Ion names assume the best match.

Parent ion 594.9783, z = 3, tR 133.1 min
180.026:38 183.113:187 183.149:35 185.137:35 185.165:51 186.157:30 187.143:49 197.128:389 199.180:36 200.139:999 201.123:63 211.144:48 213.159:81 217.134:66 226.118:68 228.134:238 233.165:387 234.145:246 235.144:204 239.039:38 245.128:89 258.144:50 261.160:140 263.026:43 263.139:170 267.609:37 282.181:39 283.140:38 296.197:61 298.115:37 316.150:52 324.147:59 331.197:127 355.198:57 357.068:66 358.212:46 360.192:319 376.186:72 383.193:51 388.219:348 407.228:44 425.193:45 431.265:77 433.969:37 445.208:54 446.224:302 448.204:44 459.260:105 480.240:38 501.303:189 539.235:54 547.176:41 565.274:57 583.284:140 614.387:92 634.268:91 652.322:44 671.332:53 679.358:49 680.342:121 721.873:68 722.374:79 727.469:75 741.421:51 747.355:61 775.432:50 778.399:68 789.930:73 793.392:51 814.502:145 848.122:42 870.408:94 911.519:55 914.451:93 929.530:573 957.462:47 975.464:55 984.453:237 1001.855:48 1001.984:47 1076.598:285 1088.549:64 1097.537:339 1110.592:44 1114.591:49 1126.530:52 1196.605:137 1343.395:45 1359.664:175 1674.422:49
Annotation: 234.145 = y2 +SK | 446.224 = y4 +PD | 583.284 = y5 +H | 870.408 = y7 +TW | 984.453 = y8 +N | 1097.537 = y9 +L | 1196.605 = y10 +V | 1359.664 = y11 +Y | 680.342 = y11++ | 778.399 = y13++ +PV | 228.134 = b2 +NI | 565.274 = y5-H2O | 283.140 = y5-H2O++ | 671.332 = y11-H2O++ | 407.228 = b4-NH3 | 200.139 = a2 | 360.192 = int PVY | 425.193 = int TWH | 459.260 = int PVYV | 539.235 = int NTWH
Leading candidate: NIPVYVLNTWHPDSK (confidence 0.99)
Formula: C83H123N21O23
Monoisotopic mass: 1781.9101 Da
Precursor mass error: +1.7 ppm
Share of listed intensity explained: 38%
Bonds covered: 9 of 14
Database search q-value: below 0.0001
From protein: Aspartokinase (lysC, Q8KG73)
Species: Chlorobaculum tepidum
Precursor neutral mass: 1781.913 Da
Residues whose order the peaks leave open: N1-I2, P3-V4, T9-W10, P12-D13, S14-K15
Likely interfering peptide: IFDSLIIGPSK, charge 2, m/z 595.35; its peaks: 261.160 = b2 | 331.197 = y3 | 376.186 = b3 | 388.219 = y4 | 501.303 = y5 | 614.387 = y6 | 727.469 = y7 | 814.502 = y8 | 929.530 = y9 | 1076.598 = y10

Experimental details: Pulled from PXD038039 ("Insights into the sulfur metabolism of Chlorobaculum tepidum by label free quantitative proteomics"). The material is from Chlorobaculum tepidum TLS. The proteins underwent trypsin digestion. The data were collected using HCD fragmentation.